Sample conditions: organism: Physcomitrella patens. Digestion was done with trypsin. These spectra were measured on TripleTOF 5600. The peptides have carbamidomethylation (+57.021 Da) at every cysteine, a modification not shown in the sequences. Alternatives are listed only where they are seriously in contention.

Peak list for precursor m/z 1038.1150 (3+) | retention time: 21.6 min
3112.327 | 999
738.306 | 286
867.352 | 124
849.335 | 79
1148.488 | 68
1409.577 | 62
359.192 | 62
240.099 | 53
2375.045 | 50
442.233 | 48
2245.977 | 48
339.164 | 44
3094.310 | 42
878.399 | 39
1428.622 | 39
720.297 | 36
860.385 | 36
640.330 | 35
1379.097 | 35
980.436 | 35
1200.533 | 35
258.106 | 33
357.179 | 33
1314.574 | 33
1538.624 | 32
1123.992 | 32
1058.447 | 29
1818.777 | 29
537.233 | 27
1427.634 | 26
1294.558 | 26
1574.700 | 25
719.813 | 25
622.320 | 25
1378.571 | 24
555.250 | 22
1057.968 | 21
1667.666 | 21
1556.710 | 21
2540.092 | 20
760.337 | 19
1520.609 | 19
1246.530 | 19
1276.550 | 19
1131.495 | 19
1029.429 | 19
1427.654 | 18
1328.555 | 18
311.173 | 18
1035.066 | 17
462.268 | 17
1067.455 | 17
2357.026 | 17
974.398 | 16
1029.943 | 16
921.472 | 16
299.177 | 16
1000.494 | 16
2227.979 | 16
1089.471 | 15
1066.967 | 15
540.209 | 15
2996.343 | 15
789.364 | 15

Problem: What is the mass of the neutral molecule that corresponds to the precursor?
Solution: Using (m/z − 1.00728) × 3, the mass is 3111.323 Da.

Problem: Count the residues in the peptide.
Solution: The peptide is 27 residues long.

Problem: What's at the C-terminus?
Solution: The residue is lysine (K).

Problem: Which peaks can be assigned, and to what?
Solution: prec 3112.327; y6 738.306; y7 867.352; y7-H2O 849.335; y10-NH3 1148.488; y12 1409.577; y3 359.192; b2-H2O 240.099; b21 2375.045; y4-H3PO4 442.233; b20 2245.977; b3-H2O 339.164; b8 878.399; b13-NH3 1428.622; y6-H2O 720.297; b8-H2O 860.385; y6-H3PO4 640.330; y8 980.436; b11-H2O 1200.533; b2 258.106; b3 357.179; b12-H2O 1314.574; y13 1538.624; b19-NH3²⁺ 1058.447; b16 1818.777; b10-NH3²⁺ 537.233; y11 1294.558; b14 1574.700; y24²⁺ 1378.571; b5-H2O 555.250; b19-H2O²⁺ 1057.968; y14 1667.666; b14-H2O 1556.710; y22 2540.092; y13-H2O 1520.609; y11-H2O 1276.550; b18-H2O²⁺ 1029.429; b13-H2O 1427.654; b21-H2O 2357.026; b17²⁺ 974.398; b18-NH3²⁺ 1029.943; b20-H2O 2227.979; b19²⁺ 1066.967; y4 540.209; b7-H2O 789.364

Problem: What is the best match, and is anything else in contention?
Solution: EQVSEPHAPDQNLEEDEQGIEPTT[Phospho]PDK (0.99)